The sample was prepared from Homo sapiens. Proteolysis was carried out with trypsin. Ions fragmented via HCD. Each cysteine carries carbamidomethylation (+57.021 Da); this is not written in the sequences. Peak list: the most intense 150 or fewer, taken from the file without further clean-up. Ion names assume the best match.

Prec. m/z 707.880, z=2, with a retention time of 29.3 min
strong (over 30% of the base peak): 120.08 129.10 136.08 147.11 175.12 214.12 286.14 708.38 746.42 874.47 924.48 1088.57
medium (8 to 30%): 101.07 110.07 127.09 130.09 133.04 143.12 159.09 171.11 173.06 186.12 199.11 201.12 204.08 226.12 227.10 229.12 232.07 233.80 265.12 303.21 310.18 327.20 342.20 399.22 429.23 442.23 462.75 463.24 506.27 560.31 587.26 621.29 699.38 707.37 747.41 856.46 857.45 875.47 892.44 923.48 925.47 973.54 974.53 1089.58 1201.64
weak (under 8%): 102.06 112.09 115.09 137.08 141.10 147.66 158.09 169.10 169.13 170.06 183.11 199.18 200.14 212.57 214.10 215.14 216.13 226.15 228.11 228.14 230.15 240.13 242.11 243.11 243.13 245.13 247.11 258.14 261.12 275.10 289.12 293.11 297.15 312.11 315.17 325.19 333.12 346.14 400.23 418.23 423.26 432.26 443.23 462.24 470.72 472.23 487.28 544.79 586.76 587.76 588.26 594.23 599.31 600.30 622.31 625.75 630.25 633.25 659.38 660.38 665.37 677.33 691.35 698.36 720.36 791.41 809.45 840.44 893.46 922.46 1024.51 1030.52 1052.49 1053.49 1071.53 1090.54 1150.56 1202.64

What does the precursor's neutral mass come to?
In daltons, 1413.745, from (m/z − 1.00728) × 2.

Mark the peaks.
101.07 [immonium Q] | 102.06 [immonium E] | 112.09 [immonium R-NH3] | 158.09 [y1-NH3] | 175.12 [y1] | 186.12 [a2] | 214.12 [b2] | 297.15 [int VQS-H2O] | 303.21 [y2] | 315.17 [int VQS] | 327.20 [b3] | 342.20 [int ILD] | 429.23 [y7-NH3²⁺] | 432.26 [y3] | 442.23 [b4] | 443.23 [int QSVQ] | 487.28 [y8²⁺] | 544.79 [y9²⁺] | 560.31 [y4] | 659.38 [y5] | 699.38 [parent-NH3²⁺] | 746.42 [y6] | 856.46 [y7-H2O] | 857.45 [y7-NH3] | 874.47 [y7] | 973.54 [y8] | 1071.53 [y9-NH3] | 1088.57 [y9] | 1201.64 [y10] | 1202.64 [y10 isotope]

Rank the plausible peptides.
{"(carb)-GILDVQSVQEKR": "probable"}

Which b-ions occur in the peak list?
b2, b3 and b4.

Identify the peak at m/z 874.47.
mz=874.47; ion=y7; description=the last 7 residues (QSVQEKR), charge 1+